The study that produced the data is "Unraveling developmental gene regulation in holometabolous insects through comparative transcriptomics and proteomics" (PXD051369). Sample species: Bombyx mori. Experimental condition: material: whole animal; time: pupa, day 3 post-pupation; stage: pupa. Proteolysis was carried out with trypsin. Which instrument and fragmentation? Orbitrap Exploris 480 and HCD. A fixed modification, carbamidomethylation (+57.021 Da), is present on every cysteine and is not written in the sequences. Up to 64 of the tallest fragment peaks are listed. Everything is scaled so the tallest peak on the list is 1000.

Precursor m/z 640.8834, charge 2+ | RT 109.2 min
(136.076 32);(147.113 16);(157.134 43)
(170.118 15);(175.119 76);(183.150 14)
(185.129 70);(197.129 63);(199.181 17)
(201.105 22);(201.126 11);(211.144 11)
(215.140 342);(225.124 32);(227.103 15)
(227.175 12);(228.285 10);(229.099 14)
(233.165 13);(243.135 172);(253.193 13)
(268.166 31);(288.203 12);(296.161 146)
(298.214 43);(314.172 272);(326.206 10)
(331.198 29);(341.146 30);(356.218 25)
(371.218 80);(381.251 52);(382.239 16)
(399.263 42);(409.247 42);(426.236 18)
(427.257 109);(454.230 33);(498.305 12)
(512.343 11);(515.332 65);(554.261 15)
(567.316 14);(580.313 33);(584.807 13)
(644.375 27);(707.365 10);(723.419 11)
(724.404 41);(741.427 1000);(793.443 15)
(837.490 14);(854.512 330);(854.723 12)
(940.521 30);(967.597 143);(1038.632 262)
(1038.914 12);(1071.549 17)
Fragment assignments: 175.12 y1, 288.20 y2, 515.33 y4, 644.38 y5, 741.43 y6, 371.22 y6^2, 854.51 y7, 967.60 y8, 1038.63 y9, 243.14 b2, 314.17 b3, 427.26 b4, 498.31 y4-NH3, 723.42 y6-H2O, 724.40 y6-NH3, 837.49 y7-NH3, 225.12 b2-H2O, 296.16 b3-H2O, 409.25 b4-H2O, 215.14 a2, 399.26 a4, 157.13 int(IA-CO), 183.15 int(LP-CO), 185.13 int(IA), 199.18 int(LL-CO), 211.14 int(LP), 227.10 int(PE), 227.18 int(LL), 298.21 int(IAL), 341.15 int(PEN), 454.23 int(LPEN), 567.32 int(PENLL)
Assignment: EIALLPENLLR
Estimated confidence: confident, 99%
Modified residues: none
Calculated monoisotopic mass: 1279.7500 Da
Error: +1.8 ppm
Explained intensity: 86%
Cleavages seen: 8 of 10
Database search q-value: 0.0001
Source protein: Protein-serine/threonine kinase (B0LL83)
Location: 61-71
Protein's organism: Bombyx mori
Neutral mass: 1279.752 Da